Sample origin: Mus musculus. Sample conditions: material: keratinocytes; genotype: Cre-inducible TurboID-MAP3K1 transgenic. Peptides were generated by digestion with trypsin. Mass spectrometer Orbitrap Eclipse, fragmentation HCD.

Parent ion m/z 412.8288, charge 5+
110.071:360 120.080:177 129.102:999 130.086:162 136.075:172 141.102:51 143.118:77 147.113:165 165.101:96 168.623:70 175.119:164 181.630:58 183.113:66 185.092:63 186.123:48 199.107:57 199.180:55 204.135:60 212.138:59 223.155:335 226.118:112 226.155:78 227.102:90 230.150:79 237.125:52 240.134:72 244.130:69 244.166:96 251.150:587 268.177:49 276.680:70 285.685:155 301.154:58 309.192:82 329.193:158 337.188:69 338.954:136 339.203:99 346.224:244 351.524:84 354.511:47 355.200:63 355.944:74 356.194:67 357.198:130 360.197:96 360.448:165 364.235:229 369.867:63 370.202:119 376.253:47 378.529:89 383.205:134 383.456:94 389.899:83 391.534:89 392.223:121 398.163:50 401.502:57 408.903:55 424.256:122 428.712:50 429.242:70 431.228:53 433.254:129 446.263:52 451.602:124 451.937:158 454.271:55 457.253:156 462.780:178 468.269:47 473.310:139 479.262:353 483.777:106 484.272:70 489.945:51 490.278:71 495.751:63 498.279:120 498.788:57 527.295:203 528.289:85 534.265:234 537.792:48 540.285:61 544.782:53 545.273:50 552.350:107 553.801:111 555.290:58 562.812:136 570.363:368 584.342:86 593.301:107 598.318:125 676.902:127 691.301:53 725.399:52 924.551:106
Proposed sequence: HLLDNDGKDKPEKPPTKK
Reliability: near certain
PTMs: none | Chemical formula: C90H150N26O29 | Precursor error: +0.7 ppm | Explained intensity: 49% | Bond coverage: 11 of 17 | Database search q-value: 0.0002 | Protein match: Calpastatin (Cast, P51125) | Protein positions: 698-715 | Organism: Mus musculus | Residues the ladder does not order: H1-L2, G7-K8, D9-K10, P11-K13, T16-K17
Matched peaks: 110.071 (imm H) | 129.102 (y1-H2O) | 130.086 (y1-NH3) | 147.113 (y1) | 223.155 (a2) | 240.134 (b4++) | 251.150 (b2) | 276.680 (y5-H2O++) | 285.685 (y5++) | 337.188 (int. KPE-H2O) | 346.224 (b3-H2O) | 355.200 (int. KPE) | 364.235 (b3) | 376.253 (y3) | 389.899 (y10+++) | 424.256 (int. KPPT) | 451.602 (y12+++) | 451.937 (y12+++ iso1) | 454.271 (y8-NH3++) | 462.780 (y8++) | 473.310 (y4) | 479.262 (b4) | 489.945 (y13+++) | 490.278 (y13+++ iso1) | 552.350 (y5-H2O) | 570.363 (y5) | 584.342 (y10++) | 593.301 (b5) | 676.902 (y12++) | 691.301 (b6-NH3) | 725.399 (y13-H2O++) | 924.551 (y8)